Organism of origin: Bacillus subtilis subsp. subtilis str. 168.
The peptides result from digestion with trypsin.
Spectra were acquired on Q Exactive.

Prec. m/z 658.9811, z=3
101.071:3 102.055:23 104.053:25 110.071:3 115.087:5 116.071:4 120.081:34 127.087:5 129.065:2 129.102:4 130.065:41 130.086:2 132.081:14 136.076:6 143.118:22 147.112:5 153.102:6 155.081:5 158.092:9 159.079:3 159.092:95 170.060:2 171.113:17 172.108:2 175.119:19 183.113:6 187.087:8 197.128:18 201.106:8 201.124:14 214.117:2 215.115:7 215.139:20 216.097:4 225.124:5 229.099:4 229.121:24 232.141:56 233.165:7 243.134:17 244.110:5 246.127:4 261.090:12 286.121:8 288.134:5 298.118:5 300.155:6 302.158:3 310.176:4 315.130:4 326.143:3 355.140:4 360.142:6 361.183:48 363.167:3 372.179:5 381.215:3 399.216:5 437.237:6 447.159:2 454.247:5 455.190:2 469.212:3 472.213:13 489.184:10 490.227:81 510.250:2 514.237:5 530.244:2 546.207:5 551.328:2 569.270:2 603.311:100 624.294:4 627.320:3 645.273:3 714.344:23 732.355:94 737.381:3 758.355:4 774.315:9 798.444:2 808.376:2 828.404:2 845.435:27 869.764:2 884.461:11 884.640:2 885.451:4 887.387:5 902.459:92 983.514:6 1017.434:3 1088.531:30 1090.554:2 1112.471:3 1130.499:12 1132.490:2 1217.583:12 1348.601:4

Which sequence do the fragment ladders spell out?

The precursor's neutral mass is 1973.921 Da, given m/z 658.9811 and charge 3+.

The y series goes from the C-terminus, and its starting value is water plus a proton (19.018):
y1 175.119: +156.101 = R
y2 232.141: +57.022 = G
y3 361.183: +129.042 = E
y4 490.227: +129.044 = E
y5 603.311: +113.084 = L/I
y6 732.355: +129.044 = E
y7 845.435: +113.080 = L/I
y8 902.459: +57.024 = G
y9 1088.531: +186.072 = W
y10 1217.583: +129.052 = E
From the last y ion up to MH+: 757.35 = residues not identified by this step

b ladder (N-terminus first), start = proton (1.007):
b2 229.121: +228.114 = possibly D + L/I, or E + V
b? 627.320: +398.199 = residues not identified by this step
b? 758.355: +131.035 = M
b? 887.387: +129.032 = E
b? 1130.499: +243.112 = possibly D + K, or G + W

That gives [gap 228.114][gap 398.199]MEWGLELEEGR; these steps do not settle the rest. Leu and Ile weigh the same, so both are written L.

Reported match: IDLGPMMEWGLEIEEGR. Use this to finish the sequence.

Gap 228.114 -> ID (228.111)
Gap 398.199 -> LGPM (398.199)
Its calculated mass is 1973.923 Da, and the precursor gives 1973.921.

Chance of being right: 99%
Labelled peaks: 102.055 Imm-E, 104.053 Imm-M, 127.087 int GP-CO, 143.118 int LG-CO, 155.081 int GP, 158.092 y(1)-NH3, 159.092 Imm-W, 171.113 int LG, 175.119 y(1), 201.106 int PM-CO, 201.124 a(2), 215.115 y(2)-NH3, 215.139 int LE-CO, 225.124 int LE-H2O, 229.099 int PM, 229.121 b(2), 232.141 y(2), 243.134 int LE, 244.110 int WG, 261.090 int ME, 286.121 int GPM, 300.155 int GLE, 302.158 y(5)²⁺, 360.142 int PMM, 361.183 y(3), 372.179 int EIE, 381.215 b(4)-H2O, 472.213 y(4)-H2O, 489.184 int PMME, 490.227 y(4), 603.311 y(5), 627.320 b(6), 714.344 y(6)-H2O, 732.355 y(6), 758.355 b(7), 808.376 y(14)-H2O²⁺, 828.404 y(7)-NH3, 845.435 y(7), 884.461 y(8)-H2O, 887.387 b(8), 902.459 y(8), 1088.531 y(9), 1130.499 b(10), 1217.583 y(10), 1348.601 y(11)